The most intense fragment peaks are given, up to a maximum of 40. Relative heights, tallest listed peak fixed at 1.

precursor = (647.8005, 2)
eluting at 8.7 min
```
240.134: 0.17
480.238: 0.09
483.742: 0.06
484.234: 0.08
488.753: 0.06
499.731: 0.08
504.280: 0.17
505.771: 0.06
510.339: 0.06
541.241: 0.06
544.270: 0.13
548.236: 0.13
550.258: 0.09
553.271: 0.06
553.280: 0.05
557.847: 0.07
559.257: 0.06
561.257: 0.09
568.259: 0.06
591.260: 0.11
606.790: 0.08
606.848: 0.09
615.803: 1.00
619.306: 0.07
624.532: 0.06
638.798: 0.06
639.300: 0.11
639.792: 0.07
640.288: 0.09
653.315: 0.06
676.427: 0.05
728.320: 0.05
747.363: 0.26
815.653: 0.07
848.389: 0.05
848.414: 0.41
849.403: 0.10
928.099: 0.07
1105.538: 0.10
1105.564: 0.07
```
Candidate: (ac)-M(ox)EKTQDRDTL [0.99]
Mods: acetylation on the N-terminus and oxidation on M1
Molecular formula: C51H87N15O22S
Error: -0.5 ppm
Cleavages seen: 6 of 9
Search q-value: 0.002
Protein: F-box only protein 50 (Nccrp1, G3X9C2)
Location: 1-10
Observed mass: 1293.586 Da
Peaks accounted for: y8-17^2 (480.24), y8^2 (488.75), y4 (504.28), y9-18^2 (544.27), b4 (548.24), y9^2 (553.28), precursor-64^2 (615.80), y5 (619.31), precursor-18^2 (638.80), precursor-17^2 (639.30), y6 (747.36), y7 (848.41), y9 (1105.54)

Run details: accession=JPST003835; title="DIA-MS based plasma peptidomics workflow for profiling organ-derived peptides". The specimen is from Mus musculus. Recorded for this sample: material: kidney; extract: endogenous peptide extract. There was no protease digestion in this experiment. Recorded on timsTOF HT.